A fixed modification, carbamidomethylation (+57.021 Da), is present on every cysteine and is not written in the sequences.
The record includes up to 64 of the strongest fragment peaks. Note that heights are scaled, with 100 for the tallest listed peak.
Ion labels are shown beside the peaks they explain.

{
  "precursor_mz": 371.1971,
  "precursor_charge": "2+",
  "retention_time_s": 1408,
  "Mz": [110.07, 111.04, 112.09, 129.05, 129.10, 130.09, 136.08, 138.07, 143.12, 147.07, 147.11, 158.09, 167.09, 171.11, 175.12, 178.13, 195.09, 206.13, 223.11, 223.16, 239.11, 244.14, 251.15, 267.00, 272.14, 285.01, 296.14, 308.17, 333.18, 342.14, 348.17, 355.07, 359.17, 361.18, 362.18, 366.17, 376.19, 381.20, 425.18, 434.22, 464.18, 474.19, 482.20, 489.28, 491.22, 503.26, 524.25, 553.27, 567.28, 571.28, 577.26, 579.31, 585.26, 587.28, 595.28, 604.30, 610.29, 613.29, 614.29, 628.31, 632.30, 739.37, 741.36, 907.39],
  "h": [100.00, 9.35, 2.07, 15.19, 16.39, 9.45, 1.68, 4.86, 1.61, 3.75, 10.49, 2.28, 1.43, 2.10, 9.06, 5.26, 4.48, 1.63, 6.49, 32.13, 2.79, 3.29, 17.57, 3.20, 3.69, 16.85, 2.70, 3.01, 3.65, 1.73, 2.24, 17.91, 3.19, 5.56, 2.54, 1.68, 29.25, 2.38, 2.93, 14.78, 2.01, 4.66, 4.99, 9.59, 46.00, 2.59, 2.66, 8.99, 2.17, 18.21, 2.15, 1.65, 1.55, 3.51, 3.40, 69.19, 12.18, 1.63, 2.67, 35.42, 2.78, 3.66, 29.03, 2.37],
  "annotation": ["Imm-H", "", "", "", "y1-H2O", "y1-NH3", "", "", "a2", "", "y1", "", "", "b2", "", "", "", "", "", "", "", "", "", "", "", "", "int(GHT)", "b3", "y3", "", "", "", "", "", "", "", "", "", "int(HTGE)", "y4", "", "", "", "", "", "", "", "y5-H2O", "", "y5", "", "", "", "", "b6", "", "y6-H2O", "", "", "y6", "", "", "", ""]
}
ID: LGHTGEK, firm, 99%
Precursor error: -2.8 ppm; Intensity explained: 38%; Bond coverage: 5 of 6; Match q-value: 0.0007; Order taken from the database: G5-E6

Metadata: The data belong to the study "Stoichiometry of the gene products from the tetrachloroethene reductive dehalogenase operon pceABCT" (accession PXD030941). Cell-free extracts and soluble and membrane fractions from cultures grown on H2 with tetrachloroethene were analysed by discovery shotgun proteomics. These runs guided peptide selection for a targeted, heavy-peptide quantification. The protein sample was treated with trypsin for digestion. The instrument used was Orbitrap Exploris 480.